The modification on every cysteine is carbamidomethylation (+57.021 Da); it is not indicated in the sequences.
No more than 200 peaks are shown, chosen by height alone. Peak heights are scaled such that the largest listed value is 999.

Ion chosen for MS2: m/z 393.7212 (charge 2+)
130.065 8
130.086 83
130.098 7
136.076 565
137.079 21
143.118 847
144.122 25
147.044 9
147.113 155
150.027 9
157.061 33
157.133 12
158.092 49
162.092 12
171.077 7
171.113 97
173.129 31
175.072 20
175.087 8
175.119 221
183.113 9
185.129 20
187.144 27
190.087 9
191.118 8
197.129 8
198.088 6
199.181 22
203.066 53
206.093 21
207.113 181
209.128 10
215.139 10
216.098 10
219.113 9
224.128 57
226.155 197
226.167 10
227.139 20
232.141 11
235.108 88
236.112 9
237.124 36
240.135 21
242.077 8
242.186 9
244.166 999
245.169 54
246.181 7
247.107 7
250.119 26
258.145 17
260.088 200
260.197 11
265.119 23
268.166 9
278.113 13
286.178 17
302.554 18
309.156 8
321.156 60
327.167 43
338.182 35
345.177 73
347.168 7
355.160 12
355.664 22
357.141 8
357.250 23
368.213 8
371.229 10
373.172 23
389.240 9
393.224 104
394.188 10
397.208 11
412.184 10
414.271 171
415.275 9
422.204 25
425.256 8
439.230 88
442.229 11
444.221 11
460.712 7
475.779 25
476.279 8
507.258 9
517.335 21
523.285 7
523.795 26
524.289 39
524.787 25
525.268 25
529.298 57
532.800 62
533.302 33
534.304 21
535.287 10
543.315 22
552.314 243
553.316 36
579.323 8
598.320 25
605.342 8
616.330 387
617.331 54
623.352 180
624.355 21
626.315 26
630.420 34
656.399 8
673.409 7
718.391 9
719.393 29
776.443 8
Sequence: GLSDGLPK (prob. 99%)
Modified residues: none; Formula: C34H59N9O12; Calculated mass: 785.4283 Da; Share of listed intensity explained: 54%; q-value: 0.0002
Explained peaks: y2 at 244.166, a2 at 143.118, y6 at 616.330, internal-SDG at 260.088, y2-H2O at 226.155, y4 at 414.271, y1 at 147.113, b2 at 171.113, y1-NH3 at 130.086, a4 at 345.177, y5 at 529.298, y6 isotope at 617.331, y2 isotope at 245.169, internal-SD at 203.066, a2 isotope at 144.122, y6-H2O at 598.320, b6-H2O at 525.268, y3 at 357.250, b4 at 373.172, b3-H2O at 240.135, internal-SD-CO at 175.072, y2-NH3 at 227.139, b3 at 258.145, b4-H2O at 355.160, b5-H2O at 412.184, internal-GLP at 268.166, y4 isotope at 415.275, internal-SDG-H2O at 242.077

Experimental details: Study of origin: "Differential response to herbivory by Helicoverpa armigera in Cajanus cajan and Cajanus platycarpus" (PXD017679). The specimen is from Cajanus cajan. Experimental condition: material: leaf. Proteolysis: trypsin. The instrument used was Q Exactive HF.